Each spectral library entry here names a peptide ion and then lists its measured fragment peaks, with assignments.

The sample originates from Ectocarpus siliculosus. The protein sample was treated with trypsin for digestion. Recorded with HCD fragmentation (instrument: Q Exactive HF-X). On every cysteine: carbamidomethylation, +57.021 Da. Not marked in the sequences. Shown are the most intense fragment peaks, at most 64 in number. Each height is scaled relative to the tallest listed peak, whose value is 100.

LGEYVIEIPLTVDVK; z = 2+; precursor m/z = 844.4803
120.081 13
129.103 9 y1-18
136.076 25 imm. Y
147.113 9 y1
171.113 31 b2
175.119 4
183.149 4 internal-IP-28
185.165 7 internal-VI-28
187.072 9 internal-GE
211.145 5 internal-IP
213.160 9 internal-VI
215.139 4 internal-LT
235.145 12 internal-YV-28
243.134 8 internal-IE
246.182 13 y2
263.139 13 internal-YV
265.118 7 internal-EY-28
272.161 7 a3
293.113 15 internal-EY
294.180 6 internal-PLT-18
300.156 56 b3
312.192 6 internal-PLT
342.203 6 internal-VIE
350.135 39 internal-GEY
354.202 9
361.209 14 y3
376.224 5 internal-YVI
392.179 5
393.250 5
399.224 8
411.260 4 internal-PLTV
418.199 5
421.208 8
435.225 20 a4
449.204 25 internal-GEYV
460.280 8 y4
463.219 32 b4
489.270 4
505.267 6 internal-EYVI
508.278 5
516.282 6
517.266 15
526.288 32 internal-PLTVD
531.283 5
534.293 23 a5
544.279 6 b5-18
561.326 14 y5
562.285 22 b5
625.360 8 internal-PLTVDV
630.356 4
639.374 4
675.377 4 b6
691.329 8
705.346 4
753.458 4 y7-18
771.462 100 y7
804.413 9 b7
884.548 28 y8
995.578 7 y9-18
1013.590 44 y9
1015.608 6
1126.674 65 y10
1225.744 22 y11
1388.810 6 y12
Estimated probability: 99%

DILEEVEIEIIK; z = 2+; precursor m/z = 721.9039
102.055 10 imm. E
110.071 7
120.081 34
129.102 17 y1-18
130.086 8 y1-17
136.076 21
147.112 23 y1
152.057 7
157.133 6
159.092 9
173.128 6
175.119 13
185.128 10
187.107 6
197.129 6
201.123 100 a2
213.086 5
215.139 28 internal-LE-28
221.128 5
229.118 84 b2
229.155 9
232.140 6
235.108 19
243.133 35 internal-LE
249.123 5
254.149 10
260.196 10 y2
263.102 18
302.262 11
324.118 5
334.140 16
342.129 9
342.201 19 b3
355.198 6
358.159 6 internal-EEV
372.177 15 internal-LEE
373.280 10 y3
375.223 6
443.249 5 a4
471.243 17 b4
502.329 13
582.273 6 b5-18
589.350 6
600.287 15 b5
615.407 13 y5
623.316 11
628.257 6
702.431 7
713.369 10
729.324 9
744.446 19 y6
795.362 22
823.904 5
842.411 7
843.525 21 y7
844.516 7
859.432 5
859.923 5
924.401 23
972.560 35 y8
1071.471 19
1101.603 34 y9
1172.521 16
1214.692 20 y10
Estimated probability: 99%

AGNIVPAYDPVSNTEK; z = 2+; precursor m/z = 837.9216
129.066 3 b2
129.103 5 y1-18
135.613 4
136.076 4 imm. Y
141.102 3 internal-PA-28
147.113 3 y1
169.097 5 internal-PA
171.113 4
172.072 3 internal-GN
175.119 4
185.092 4 internal-DP-28
200.140 7 internal-NI-28
213.087 13 internal-DP
227.103 6
228.135 5 internal-NI
243.109 62 b3
254.150 12
285.156 7 internal-GNI
297.156 11
311.171 11
322.187 5
326.172 3
328.198 57 a4
339.205 4
342.177 16
356.193 59 b4
367.203 4
382.246 6
384.227 3 internal-GNIV
410.240 29
427.266 18 a5
438.235 20 b5-17
447.186 10 internal-PAYD
455.262 18 b5
578.279 11 y5
587.758 4
596.766 33
610.793 10 y11^2+
636.313 4
643.310 4 internal-PAYDPV
660.328 3 y12^2+
702.805 15
730.346 3
756.389 3 y7-18
757.380 4 y7-17
759.344 5
774.400 46 y7
808.358 9
820.389 3
844.384 3
879.399 5
889.427 7 y8
966.427 12
1052.487 6 y9
1074.479 3
1095.468 3
1123.533 4 y10
1192.523 23
1202.573 4 y11-18
1203.559 6 y11-17
1220.580 100 y11
1307.552 3
1319.652 9 y12
1404.606 10
Estimated probability: 99%

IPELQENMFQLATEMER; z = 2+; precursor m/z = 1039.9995
175.119 32 y1
183.149 24 a2
199.107 17 internal-PE-28
201.123 7
211.144 32 b2
212.103 10
227.103 71 internal-PE
242.150 12 internal-LQ
262.089 7
304.162 11 y2
340.187 100 b3
371.194 9 internal-ELQ
375.170 8
425.277 16 a4
435.202 23 y3
453.271 21 b4
468.246 37 internal-PELQ
470.187 10
470.301 9
506.246 7
564.243 19 y4
581.330 20 b5
583.269 8
597.288 22 internal-PELQE
665.289 39 y5
694.300 10
710.375 16 b6
711.340 12
736.328 62 y6
758.407 7
824.414 12 b7
825.364 7
842.365 10
849.413 48 y7
894.462 7
932.478 8
955.444 11
960.446 8 y8-17
966.443 9
974.448 8 y16-18^2+
974.945 17 y16-17^2+
977.474 50 y8
983.456 46 y16^2+
1019.575 7
1024.054 6
1031.006 7
1031.489 18 precursor-17^2+
1035.566 10
1036.049 6
1124.539 70 y9
1201.689 7
1230.577 10 b10
1255.579 34 y10
1369.623 60 y11
1413.722 8
1481.659 9
1498.670 69 y12
1609.700 16 y13-17
1610.683 9
1626.729 47 y13
1739.811 25 y14
1868.864 22 y15
1869.844 21
1870.821 9
Estimated probability: 99%